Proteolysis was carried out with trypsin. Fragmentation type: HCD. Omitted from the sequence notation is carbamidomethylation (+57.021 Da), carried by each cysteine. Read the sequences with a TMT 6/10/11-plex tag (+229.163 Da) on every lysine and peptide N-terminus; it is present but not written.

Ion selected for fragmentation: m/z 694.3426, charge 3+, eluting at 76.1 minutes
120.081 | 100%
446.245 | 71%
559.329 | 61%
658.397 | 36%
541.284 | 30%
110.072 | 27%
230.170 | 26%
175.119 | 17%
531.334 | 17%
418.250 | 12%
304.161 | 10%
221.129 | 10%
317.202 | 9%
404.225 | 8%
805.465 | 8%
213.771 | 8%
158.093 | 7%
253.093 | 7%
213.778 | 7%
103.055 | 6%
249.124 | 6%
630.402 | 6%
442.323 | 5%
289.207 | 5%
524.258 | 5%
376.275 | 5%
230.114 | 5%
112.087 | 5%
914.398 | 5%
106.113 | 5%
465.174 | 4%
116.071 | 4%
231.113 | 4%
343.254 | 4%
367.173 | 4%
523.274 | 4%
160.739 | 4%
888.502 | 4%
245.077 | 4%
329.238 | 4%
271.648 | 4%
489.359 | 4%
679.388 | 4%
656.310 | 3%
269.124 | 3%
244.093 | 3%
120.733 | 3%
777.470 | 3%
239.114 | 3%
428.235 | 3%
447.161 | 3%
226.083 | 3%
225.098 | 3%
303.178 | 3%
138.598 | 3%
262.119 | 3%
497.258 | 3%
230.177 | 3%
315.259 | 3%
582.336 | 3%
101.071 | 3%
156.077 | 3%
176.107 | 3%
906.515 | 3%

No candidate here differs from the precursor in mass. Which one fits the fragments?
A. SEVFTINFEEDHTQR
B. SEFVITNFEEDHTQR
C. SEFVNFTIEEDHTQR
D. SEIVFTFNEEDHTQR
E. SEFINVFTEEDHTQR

D (SEIVFTFNEEDHTQR). How many b and y ions does each candidate match? 9 for A, 10 for B, 8 for C, 12 for D and 8 for E.

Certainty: secure
Marked peaks: 101.071: immonium Q, 110.072: immonium H, 112.087: immonium R-NH3, 120.081: immonium F, 158.093: y_1-NH3, 175.119: y_1, 221.129: int(FT-CO), 225.098: int(DH-CO), 226.083: int(NE-H2O), 230.114: int(TQ), 230.170: cleaved tag, 231.113: int(FT-H2O), 239.114: int(HT), 244.093: int(NE), 245.077: int(ED), 249.124: int(FT), 253.093: int(DH), 262.119: int(FN), 289.207: a_1, 303.178: y_2, 317.202: b_1, 367.173: int(HTQ), 404.225: y_3, 418.250: a_2, 428.235: b_2-H2O, 446.245: b_2, 523.274: y_4-H2O, 524.258: y_4-NH3, 531.334: a_3, 541.284: y_4, 559.329: b_3, 630.402: a_4, 656.310: y_5, 658.397: b_4, 777.470: a_5, 805.465: b_5, 888.502: b_6-H2O, 906.515: b_6, 914.398: y_7